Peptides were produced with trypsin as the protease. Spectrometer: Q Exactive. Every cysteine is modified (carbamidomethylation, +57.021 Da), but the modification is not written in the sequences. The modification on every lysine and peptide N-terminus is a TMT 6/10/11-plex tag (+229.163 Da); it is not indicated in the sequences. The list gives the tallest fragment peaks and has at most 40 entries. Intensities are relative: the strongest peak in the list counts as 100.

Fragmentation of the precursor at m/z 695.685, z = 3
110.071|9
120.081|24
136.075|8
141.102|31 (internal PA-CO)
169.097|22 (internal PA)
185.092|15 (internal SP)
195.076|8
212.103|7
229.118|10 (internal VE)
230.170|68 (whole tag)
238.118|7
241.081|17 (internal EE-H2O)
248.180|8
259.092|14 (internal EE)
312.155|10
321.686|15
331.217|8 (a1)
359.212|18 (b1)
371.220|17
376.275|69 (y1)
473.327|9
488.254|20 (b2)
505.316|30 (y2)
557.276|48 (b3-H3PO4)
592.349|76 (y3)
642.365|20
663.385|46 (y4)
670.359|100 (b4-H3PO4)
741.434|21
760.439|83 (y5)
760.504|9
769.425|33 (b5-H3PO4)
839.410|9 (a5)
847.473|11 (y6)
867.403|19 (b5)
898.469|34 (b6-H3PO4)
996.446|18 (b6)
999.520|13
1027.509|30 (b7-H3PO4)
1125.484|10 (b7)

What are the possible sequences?
1) EES(ph)LVEELSPASEK | high, 99%

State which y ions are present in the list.
y1, y2, y3, y4, y5 and y6.

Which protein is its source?
Bcl-2-like protein 13 (BCL2L13, Q9BXK5), residues 418 to 431.

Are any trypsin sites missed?
The peptide contains none.